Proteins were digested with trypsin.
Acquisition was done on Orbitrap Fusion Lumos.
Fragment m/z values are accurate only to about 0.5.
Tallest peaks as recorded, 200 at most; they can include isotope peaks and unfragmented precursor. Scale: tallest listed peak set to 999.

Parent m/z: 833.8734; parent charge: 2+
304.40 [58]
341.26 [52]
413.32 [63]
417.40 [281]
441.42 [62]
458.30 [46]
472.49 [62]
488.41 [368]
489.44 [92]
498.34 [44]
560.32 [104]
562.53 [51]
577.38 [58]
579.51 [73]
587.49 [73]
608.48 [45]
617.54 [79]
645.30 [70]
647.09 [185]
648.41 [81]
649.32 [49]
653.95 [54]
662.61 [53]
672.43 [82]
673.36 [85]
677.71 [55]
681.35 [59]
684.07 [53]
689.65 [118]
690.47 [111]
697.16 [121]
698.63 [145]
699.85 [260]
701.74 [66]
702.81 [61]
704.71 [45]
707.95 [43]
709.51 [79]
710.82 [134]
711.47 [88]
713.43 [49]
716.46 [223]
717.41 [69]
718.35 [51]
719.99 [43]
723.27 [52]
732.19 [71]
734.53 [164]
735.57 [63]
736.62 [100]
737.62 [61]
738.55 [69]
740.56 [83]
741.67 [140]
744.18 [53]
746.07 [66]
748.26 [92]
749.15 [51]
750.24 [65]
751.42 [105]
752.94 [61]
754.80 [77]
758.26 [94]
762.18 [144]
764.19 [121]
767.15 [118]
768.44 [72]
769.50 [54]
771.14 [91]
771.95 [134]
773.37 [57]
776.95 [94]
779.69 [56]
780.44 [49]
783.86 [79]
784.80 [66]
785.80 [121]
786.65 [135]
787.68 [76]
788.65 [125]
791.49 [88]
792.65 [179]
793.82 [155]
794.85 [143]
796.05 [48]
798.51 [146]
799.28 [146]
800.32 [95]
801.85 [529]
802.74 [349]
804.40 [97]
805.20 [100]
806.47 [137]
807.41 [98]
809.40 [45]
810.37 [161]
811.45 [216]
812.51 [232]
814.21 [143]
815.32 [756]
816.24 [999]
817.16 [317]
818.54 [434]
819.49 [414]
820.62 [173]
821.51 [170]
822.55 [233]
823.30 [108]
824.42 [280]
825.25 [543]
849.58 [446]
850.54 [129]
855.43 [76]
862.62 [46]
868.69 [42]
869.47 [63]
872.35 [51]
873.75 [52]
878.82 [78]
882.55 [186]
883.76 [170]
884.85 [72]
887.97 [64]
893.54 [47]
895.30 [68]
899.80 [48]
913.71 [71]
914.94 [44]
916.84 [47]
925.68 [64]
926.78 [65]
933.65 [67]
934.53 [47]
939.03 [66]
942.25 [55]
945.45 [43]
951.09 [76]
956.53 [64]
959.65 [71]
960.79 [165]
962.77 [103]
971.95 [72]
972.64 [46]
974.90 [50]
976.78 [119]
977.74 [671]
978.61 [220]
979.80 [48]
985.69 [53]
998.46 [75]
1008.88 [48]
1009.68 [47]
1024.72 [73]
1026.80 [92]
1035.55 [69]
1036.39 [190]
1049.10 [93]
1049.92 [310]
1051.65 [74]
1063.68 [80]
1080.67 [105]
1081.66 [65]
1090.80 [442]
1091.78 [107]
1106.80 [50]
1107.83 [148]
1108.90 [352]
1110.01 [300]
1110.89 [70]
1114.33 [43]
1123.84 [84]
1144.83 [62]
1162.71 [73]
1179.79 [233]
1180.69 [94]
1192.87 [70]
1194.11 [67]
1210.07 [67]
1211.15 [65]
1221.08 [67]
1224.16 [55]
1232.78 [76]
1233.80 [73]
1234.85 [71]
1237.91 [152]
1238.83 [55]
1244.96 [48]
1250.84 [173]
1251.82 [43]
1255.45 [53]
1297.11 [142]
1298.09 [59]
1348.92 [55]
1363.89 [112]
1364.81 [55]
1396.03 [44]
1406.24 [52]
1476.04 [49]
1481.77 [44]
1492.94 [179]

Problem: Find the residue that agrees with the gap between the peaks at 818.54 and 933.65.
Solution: The separation is 115.11, consistent with aspartate (D) at residue mass 115.03.

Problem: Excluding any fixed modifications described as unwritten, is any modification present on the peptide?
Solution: Yes, the peptide bears oxidation on M5 and oxidation on M9.

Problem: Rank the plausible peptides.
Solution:
  ANDEM[Oxidation]IQDM[Oxidation]VALER 99%

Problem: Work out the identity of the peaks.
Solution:
mz,ion
304.40,y2
413.32,b4-17
417.40,y3
488.41,y4
489.44,y4 iso1
560.32,b5-17
577.38,b5
587.49,y5
672.43,b6-18
673.36,b6-17
734.53,y6
735.57,y6 iso1
741.67,y12^2
798.51,y13^2
818.54,b7
825.25,p-18^2
849.58,y7
850.54,y7 iso1
933.65,b8
934.53,b8 iso1
959.65,y8-18
977.74,y8
978.61,y8 iso1
1080.67,b9
1081.66,b9 iso1
1090.80,y9
1091.78,y9 iso1
1162.71,b10-17
1179.79,b10
1180.69,b10 iso1
1232.78,b11-18
1237.91,y10
1238.83,y10 iso1
1250.84,b11
1251.82,b11 iso1
1363.89,b12
1364.81,b12 iso1
1481.77,y12
1492.94,b13

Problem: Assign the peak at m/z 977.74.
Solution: m/z 977.74 is due to y8, that is, the last 8 residues (QDMVALER), charge 1+.

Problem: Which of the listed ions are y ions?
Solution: y2, y3, y4, y5, y6, y7, y8, y9, y10, y12 and y13.

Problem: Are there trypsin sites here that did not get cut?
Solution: It has none.

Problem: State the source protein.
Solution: glutathione transferase (SELMODRAFT_113279, D8SC66), residues 133 to 146 (other genes whose proteins hold it: 1).